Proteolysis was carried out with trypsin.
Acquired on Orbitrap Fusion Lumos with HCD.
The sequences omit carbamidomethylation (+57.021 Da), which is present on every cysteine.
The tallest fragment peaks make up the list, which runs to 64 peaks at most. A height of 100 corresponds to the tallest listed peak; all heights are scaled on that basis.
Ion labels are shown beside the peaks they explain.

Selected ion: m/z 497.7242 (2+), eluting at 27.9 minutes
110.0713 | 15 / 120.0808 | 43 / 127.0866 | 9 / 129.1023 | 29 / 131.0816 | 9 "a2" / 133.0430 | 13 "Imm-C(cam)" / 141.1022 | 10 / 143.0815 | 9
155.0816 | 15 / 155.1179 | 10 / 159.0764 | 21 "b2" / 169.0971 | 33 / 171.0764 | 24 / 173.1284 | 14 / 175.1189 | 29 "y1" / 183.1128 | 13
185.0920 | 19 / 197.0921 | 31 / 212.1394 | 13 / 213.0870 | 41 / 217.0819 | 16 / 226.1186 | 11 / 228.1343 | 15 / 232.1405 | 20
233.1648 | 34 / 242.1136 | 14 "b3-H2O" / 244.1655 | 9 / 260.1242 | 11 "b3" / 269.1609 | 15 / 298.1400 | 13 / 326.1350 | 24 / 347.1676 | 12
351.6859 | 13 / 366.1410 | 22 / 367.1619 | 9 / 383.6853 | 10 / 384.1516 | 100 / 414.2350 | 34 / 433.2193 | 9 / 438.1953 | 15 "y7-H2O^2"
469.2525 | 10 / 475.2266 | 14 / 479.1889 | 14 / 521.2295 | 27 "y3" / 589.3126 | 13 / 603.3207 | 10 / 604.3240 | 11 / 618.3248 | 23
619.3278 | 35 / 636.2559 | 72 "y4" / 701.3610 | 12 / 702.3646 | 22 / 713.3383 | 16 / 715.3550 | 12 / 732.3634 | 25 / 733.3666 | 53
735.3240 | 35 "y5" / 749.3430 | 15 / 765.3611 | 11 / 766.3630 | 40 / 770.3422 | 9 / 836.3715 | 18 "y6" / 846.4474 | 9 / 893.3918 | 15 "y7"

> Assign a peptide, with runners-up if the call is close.
TGTVDCWR
How sure: 99%

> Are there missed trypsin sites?
None were missed.

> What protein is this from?
ADP/ATP translocase 1 (SLC25A4, P12235), residues 252 to 259; it is shared, with other genes numbering 1.

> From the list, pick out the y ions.
y1, y3, y4, y5, y6 and y7.